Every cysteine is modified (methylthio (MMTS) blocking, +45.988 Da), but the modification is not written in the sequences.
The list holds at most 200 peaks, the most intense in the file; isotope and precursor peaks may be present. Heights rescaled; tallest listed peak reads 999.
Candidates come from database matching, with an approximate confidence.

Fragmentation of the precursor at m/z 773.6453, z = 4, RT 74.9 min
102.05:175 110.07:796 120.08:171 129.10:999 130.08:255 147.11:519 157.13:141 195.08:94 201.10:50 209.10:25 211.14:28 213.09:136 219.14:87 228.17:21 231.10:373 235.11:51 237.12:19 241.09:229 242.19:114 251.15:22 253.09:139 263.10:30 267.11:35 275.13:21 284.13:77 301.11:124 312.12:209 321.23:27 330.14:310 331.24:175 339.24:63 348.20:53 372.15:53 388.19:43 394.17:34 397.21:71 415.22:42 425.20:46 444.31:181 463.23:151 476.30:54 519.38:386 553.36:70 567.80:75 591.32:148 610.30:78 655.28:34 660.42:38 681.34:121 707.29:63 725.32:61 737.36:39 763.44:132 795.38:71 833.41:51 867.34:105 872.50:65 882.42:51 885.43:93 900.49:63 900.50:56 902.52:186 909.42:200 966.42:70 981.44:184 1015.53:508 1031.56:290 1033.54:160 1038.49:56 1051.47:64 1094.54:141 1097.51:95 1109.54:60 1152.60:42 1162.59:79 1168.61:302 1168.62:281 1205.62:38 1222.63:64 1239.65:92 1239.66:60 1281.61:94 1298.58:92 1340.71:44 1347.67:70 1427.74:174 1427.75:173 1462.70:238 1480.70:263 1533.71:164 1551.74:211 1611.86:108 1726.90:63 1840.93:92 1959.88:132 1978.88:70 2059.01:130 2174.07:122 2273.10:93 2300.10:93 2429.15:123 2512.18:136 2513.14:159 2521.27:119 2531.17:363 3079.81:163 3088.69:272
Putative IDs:
1. EEALKPLHDFANDAISTAHEEETVLALK: 99%
PTMs: none
Calculated mass: 3090.5510 Da
Bond coverage: 14 of 27
Source protein: Vitellogenin (EOD39_13742, A0A662YPA3)
Location: 413-440
Neutral mass: 3090.552 Da
Order not fixed by the main ion series: E1-K5, P6-H8, F10-A11, E21-L27
Annotation: {"102.05": "a1", "110.07": "immonium H", "120.08": "immonium F", "147.11": "y1", "209.10": "internal AH", "211.14": "internal PL", "231.10": "a2", "235.11": "internal DF-CO", "242.19": "y2-H2O", "251.15": "internal LH", "253.09": "internal HD", "263.10": "internal DF", "267.11": "internal HE", "301.11": "internal AND", "312.12": "b3-H2O", "339.24": "internal LKP", "348.20": "internal PLH", "372.15": "internal ANDA", "425.20": "b4-H2O", "463.23": "internal PLHD", "476.30": "internal KPLH", "681.34": "internal PLHDFA", "763.44": "b7-H2O", "900.50": "b8-H2O", "902.52": "y8", "1015.53": "b9-H2O", "1031.56": "y9", "1033.54": "b9", "1162.59": "b10-H2O", "1168.62": "y10", "1222.63": "y11-NH3", "1239.66": "y11", "1340.71": "y12", "1347.67": "b12-H2O", "1427.74": "y13", "1462.70": "b13-H2O", "1480.70": "b13", "1533.71": "b14-H2O", "1551.74": "b14", "1611.86": "y15", "1726.90": "y16", "1840.93": "y17", "2059.01": "y19", "2174.07": "y20", "2521.27": "y23", "2531.17": "b23-H2O"}

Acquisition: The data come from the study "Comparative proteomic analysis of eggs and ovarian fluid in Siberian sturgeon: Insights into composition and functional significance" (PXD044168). Sample from Acipenser baerii. Proteins were digested with trypsin. The experiment used Orbitrap Exploris 480 as its mass spectrometer.